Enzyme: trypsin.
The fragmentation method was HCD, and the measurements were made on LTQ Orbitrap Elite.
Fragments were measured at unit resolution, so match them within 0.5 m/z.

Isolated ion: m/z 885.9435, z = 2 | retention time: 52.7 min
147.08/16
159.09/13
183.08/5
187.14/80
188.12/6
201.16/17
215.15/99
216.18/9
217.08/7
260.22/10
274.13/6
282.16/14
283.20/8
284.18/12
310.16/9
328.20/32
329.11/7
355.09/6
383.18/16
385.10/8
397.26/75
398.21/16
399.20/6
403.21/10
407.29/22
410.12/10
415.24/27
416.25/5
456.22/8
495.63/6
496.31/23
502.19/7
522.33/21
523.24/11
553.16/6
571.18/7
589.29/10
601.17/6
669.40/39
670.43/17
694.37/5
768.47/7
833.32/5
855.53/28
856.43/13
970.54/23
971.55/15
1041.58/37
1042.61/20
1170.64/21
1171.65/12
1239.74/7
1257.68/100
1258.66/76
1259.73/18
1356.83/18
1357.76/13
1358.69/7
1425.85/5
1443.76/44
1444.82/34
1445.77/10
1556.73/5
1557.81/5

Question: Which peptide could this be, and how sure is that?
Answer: DVISVSEADSVFDFLK
Estimated probability: 0.99

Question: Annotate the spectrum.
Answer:
ion	m/z
y1	147.08
y2	260.22
y3	407.29
y4	522.33
y5	669.40
y6	768.47
y7	855.53
y8	970.54
y9	1041.58
y10	1170.64
y11	1257.68
y12	1356.83
y13	1443.76
y14	1556.73
b2	215.15
b3	328.20
b4	415.24
y11-H2O	1239.74
y13-H2O	1425.85
b3-H2O	310.16
b4-H2O	397.26
b5-H2O	496.31
a2	187.14
b4-H2O M+1	398.21
b4 M+1	416.25
y5 M+1	670.43
y7 M+1	856.43
y8 M+1	971.55
y9 M+1	1042.61
y10 M+1	1171.65
y11 M+1	1258.66
y12 M+1	1357.76
y13 M+1	1444.82
y14 M+1	1557.81

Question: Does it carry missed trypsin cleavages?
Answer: No, none.

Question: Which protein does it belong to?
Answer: Transcriptional regulator, CarD family (Ccel_0340, B8I5Q9, Ruminiclostridium cellulolyticum), residues 59 to 74.